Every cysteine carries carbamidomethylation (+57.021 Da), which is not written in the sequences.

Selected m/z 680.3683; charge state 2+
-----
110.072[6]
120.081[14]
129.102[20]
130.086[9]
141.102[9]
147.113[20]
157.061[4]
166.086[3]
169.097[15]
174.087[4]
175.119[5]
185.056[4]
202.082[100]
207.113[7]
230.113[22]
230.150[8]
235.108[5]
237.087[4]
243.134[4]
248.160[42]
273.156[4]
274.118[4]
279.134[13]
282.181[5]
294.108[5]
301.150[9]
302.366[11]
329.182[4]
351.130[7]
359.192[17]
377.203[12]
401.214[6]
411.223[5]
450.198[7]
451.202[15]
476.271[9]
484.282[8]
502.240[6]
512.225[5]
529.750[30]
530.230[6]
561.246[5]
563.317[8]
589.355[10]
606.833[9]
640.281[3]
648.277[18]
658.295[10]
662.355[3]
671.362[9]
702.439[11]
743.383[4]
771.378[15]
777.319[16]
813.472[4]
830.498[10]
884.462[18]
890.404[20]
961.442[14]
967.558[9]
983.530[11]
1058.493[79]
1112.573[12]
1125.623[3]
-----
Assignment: FSGTHQIIVETK
Reliability: toss-up, 50%
Lower-ranked matches: FSGTHQILVETK (toss-up, 50%)
I/L variants: identical fragment masses.
Precursor neutral mass: 1358.722 Da
What each peak is (top candidate):
248.160 y(2)
129.102 y(1)-H2O
147.113 y(1)
884.462 b(8)
359.192 y(3)-H2O
771.378 b(7)
120.081 imm F
377.203 y(3)
1112.573 b(10)
983.530 b(9)
702.439 y(6)
658.295 b(6)
589.355 y(5)
830.498 y(7)
606.833 y(11)++
130.086 y(1)-NH3
967.558 y(8)
671.362 precursor-H2O++
476.271 y(4)
484.282 y(8)++
230.150 y(2)-H2O
563.317 y(10)++
207.113 a(2)
110.072 imm H
530.230 b(5)
502.240 a(5)
235.108 b(2)
512.225 b(5)-H2O
274.118 b(3)-H2O
743.383 a(7)
813.472 y(7)-NH3
1125.623 y(10)
640.281 b(6)-H2O

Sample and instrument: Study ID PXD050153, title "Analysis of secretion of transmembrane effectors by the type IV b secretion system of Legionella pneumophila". The biological material was derived from Legionella pneumophila. Digested with trypsin. Mass spectrometer Q Exactive, fragmentation HCD.